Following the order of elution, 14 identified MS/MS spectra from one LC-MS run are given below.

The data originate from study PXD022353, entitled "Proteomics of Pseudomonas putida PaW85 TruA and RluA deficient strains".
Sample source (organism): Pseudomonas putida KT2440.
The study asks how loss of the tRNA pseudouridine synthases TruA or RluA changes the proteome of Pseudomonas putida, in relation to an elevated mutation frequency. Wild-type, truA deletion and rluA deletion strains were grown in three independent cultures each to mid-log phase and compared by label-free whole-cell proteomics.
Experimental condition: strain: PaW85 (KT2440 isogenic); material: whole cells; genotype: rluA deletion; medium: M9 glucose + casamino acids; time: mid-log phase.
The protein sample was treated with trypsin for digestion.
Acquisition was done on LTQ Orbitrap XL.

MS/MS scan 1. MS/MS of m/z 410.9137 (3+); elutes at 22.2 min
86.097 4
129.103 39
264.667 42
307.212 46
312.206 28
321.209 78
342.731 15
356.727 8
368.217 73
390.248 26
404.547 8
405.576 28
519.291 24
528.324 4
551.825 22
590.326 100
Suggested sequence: [Acetyl]-MKLILAQPFK, probability 0.90
Modifications: acetylation on the N-terminus
Elemental formula: C59H99N13O13S
Precursor neutral mass: 1229.719 Da
Marked peaks: 86.097 is imm L/I, 129.103 is y1-H2O, 264.667 is b4 2+, 312.206 is b5-H2O 2+, 321.209 is b5 2+, 356.727 is b6 2+, 519.291 is y4, 528.324 is b4, 590.326 is y5

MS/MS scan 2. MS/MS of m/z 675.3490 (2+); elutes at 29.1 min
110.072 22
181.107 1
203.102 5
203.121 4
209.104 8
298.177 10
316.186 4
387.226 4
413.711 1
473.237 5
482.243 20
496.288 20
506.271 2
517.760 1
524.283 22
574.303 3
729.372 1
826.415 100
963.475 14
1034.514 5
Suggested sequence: TTIAHPATTSHGR, probability 0.90
Modifications: none
Elemental formula: C56H92N20O19
Precursor neutral mass: 1348.683 Da
Marked peaks: 110.072 is imm H, 181.107 is AH-CO internal, 203.102 is b2, 209.104 is AH internal, 298.177 is b3-H2O, 316.186 is b3, 387.226 is b4, 413.711 is y8 2+, 473.237 is y9-H2O 2+, 482.243 is y9 2+, 496.288 is a5, 506.271 is b5-H2O, 517.760 is y10 2+, 524.283 is b5, 574.303 is y11 2+, 729.372 is y7, 826.415 is y8, 963.475 is y9, 1034.514 is y10

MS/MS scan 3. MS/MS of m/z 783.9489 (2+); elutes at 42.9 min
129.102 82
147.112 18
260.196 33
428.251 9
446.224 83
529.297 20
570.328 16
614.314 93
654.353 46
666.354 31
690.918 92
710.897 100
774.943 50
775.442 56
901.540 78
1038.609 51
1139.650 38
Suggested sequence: ADKLTHGAGKNTLLK, probability 0.90
Modifications: none
Elemental formula: C68H119N21O21
Precursor neutral mass: 1565.883 Da
Marked peaks: 129.102 is y1-H2O, 147.112 is y1, 260.196 is y2, 428.251 is b4, 529.297 is b5, 570.328 is y11 2+, 654.353 is b13 2+, 666.354 is b6, 690.918 is y13 2+, 710.897 is b14 2+, 774.943 is parent-H2O 2+, 775.442 is parent-NH3 2+, 901.540 is y9, 1038.609 is y10, 1139.650 is y11

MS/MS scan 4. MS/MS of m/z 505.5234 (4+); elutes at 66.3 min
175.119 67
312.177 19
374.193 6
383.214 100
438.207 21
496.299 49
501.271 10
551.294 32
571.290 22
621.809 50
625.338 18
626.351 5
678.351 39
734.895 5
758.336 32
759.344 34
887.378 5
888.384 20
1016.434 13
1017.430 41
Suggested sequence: HTAQILLTHDDLSDRKR, probability 0.90
Modifications: none
Elemental formula: C85H143N29O28
Precursor neutral mass: 2018.064 Da
Marked peaks: 175.119 is y1, 438.207 is b4, 501.271 is parent-NH3 4+, 551.294 is b5, 571.290 is y9 2+, 621.809 is y10 2+, 678.351 is y11 2+, 734.895 is y12 2+

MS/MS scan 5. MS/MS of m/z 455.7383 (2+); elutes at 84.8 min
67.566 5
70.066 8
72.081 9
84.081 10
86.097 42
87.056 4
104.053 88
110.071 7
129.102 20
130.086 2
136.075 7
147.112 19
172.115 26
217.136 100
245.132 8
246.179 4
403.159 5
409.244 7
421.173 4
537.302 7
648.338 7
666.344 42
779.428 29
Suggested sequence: MLEQYVK, probability 0.99
Modifications: none
Elemental formula: C41H67N9O12S
Precursor neutral mass: 909.462 Da
Marked peaks: 72.081 is imm V, 84.081 is imm K-NH3, 86.097 is imm L/I, 104.053 is imm M, 129.102 is y1-H2O, 130.086 is y1-NH3, 136.075 is imm Y, 147.112 is y1, 217.136 is a2, 245.132 is b2, 246.179 is y2, 403.159 is EQY-H2O internal, 409.244 is y3, 421.173 is EQY internal, 537.302 is y4, 648.338 is y5-H2O, 666.344 is y5, 779.428 is y6

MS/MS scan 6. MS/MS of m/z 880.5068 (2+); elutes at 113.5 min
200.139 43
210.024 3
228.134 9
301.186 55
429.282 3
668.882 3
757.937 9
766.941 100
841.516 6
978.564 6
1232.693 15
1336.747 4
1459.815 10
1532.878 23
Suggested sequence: NIPVGSTIHGIELKPGK, probability 0.90
Modifications: none
Elemental formula: C79H134N22O23
Precursor neutral mass: 1758.999 Da
Marked peaks: 200.139 is a2, 228.134 is b2, 301.186 is y3, 429.282 is y4, 668.882 is y13 2+, 757.937 is y15-H2O 2+, 766.941 is y15 2+, 841.516 is y8, 978.564 is y9, 1336.747 is y13, 1459.815 is b14, 1532.878 is y15

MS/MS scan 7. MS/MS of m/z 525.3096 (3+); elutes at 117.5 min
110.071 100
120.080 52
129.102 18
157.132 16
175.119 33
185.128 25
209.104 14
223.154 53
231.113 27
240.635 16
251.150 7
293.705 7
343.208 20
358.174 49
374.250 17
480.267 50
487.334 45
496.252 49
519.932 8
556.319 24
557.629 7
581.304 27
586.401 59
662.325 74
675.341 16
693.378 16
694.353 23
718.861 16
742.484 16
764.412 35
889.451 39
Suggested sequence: SRLQAFEGVVIAKR, probability 0.99
Modifications: none
Elemental formula: C70H120N22O19
Precursor neutral mass: 1572.907 Da
Marked peaks: 120.080 is imm F, 175.119 is y1, 293.705 is y5 2+, 374.250 is y3, 487.334 is y4, 556.319 is b5, 586.401 is y5, 889.451 is b8

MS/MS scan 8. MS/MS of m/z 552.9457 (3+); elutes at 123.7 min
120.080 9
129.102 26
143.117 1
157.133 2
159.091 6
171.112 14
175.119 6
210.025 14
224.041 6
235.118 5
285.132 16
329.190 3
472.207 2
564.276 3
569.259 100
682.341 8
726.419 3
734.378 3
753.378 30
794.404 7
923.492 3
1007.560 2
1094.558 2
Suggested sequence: LGSTGFGNGIAIPHC[Carbamidomethyl]R, probability 0.99
Modifications: carbamidomethylation on C15
Elemental formula: C71H113N23O21S
Precursor neutral mass: 1655.815 Da
Marked peaks: 120.080 is imm F, 143.117 is a2, 171.112 is b2, 175.119 is y1, 235.118 is PH internal, 285.132 is y4 2+, 472.207 is y3, 569.259 is y4, 682.341 is y5, 753.378 is y6, 923.492 is y8, 1094.558 is y10

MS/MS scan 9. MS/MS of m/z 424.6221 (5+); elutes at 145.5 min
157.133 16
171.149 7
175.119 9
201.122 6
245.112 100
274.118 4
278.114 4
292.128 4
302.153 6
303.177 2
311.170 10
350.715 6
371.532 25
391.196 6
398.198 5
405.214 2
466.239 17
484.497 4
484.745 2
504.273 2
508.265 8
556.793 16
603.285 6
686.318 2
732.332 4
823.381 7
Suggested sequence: ALDLWRDHPGLLEHYQR, probability 0.90
Modifications: none
Elemental formula: C96H143N29O26
Precursor neutral mass: 2118.074 Da
Marked peaks: 157.133 is a2, 175.119 is y1, 302.153 is y4 2+, 303.177 is y2, 371.532 is y9 3+, 466.239 is y3, 508.265 is y8 2+, 556.793 is y9 2+, 732.332 is y5

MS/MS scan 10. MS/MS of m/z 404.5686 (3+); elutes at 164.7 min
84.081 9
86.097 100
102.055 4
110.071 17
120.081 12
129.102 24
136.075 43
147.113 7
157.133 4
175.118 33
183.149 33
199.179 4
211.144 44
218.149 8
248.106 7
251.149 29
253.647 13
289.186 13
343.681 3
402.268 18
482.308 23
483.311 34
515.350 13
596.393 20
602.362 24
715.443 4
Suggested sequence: HLPWYLLAAK, probability 0.99
Modifications: none
Elemental formula: C61H90N14O12
Precursor neutral mass: 1210.684 Da
Marked peaks: 84.081 is imm K-NH3, 86.097 is imm L/I, 110.071 is imm H, 129.102 is y1-H2O, 136.075 is imm Y, 147.113 is y1, 183.149 is LP-CO internal, 211.144 is LP internal, 218.149 is y2, 251.149 is b2, 289.186 is y3, 402.268 is y4, 515.350 is y5

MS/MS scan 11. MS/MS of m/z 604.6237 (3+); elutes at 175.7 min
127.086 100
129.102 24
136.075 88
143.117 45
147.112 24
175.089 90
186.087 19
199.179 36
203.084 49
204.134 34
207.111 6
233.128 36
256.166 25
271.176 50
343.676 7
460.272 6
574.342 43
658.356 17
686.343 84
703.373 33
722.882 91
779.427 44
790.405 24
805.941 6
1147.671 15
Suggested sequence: GAGIPYEGNYSGWLEAK, probability 0.90
Modifications: none
Elemental formula: C83H118N20O26
Precursor neutral mass: 1810.849 Da
Marked peaks: 129.102 is y1-H2O, 136.075 is imm Y, 147.112 is y1, 186.087 is b3, 343.676 is y6-NH3 2+, 460.272 is y4, 686.343 is y6-NH3, 703.373 is y6, 790.405 is y7

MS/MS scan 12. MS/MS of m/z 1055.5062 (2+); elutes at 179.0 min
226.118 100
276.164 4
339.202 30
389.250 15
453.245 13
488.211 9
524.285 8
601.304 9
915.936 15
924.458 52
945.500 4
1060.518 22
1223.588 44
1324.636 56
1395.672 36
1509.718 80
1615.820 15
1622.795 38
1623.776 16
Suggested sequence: DFPQINATYDDEAQIITR, probability 0.99
Modifications: none
Elemental formula: C92H140N24O33
Precursor neutral mass: 2108.998 Da
Marked peaks: 226.118 is PQ internal, 276.164 is y2, 339.202 is PQI internal, 389.250 is y3, 453.245 is PQIN internal, 488.211 is b4, 524.285 is PQINA internal, 601.304 is b5, 915.936 is y16-NH3 2+, 924.458 is y16 2+, 945.500 is y8, 1060.518 is y9, 1223.588 is y10, 1324.636 is y11, 1395.672 is y12, 1509.718 is y13, 1622.795 is y14

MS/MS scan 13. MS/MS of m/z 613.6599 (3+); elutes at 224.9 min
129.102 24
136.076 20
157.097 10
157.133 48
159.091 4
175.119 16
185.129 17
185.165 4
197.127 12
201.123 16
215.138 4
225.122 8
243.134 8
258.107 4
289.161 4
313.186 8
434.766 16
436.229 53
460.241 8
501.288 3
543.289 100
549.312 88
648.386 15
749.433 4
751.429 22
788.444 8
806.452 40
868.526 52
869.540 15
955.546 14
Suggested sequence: ALQEIETTFGTVLFNR, probability 0.99
Modifications: none
Elemental formula: C83H131N21O26
Precursor neutral mass: 1837.958 Da
Marked peaks: 157.133 is a2, 175.119 is y1, 185.129 is b2, 201.123 is TV internal, 215.138 is EI-CO internal, 225.122 is EI-H2O internal, 243.134 is EI internal, 258.107 is QE internal, 289.161 is y2, 313.186 is b3, 436.229 is y3, 549.312 is y4, 648.386 is y5, 749.433 is y6, 788.444 is y7-H2O, 806.452 is y7

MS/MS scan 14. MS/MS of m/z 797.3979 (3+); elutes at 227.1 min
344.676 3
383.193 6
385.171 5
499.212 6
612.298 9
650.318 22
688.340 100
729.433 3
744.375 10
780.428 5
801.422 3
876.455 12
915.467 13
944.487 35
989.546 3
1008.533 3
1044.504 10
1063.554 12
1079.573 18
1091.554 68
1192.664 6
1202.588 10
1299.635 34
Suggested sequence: MDRLLDSLFPSAENIPETWR, probability 0.90
Modifications: none
Elemental formula: C106H164N28O33S
Precursor neutral mass: 2389.172 Da
Marked peaks: 344.676 is y5 2+, 385.171 is b3-H2O, 499.212 is PSAEN internal, 612.298 is PSAENI internal, 650.318 is y11 2+, 688.340 is y5, 744.375 is b6, 801.422 is y6, 915.467 is y7, 944.487 is b8, 1044.504 is y8, 1063.554 is y18-H2O 2+, 1091.554 is b9, 1202.588 is y10, 1299.635 is y11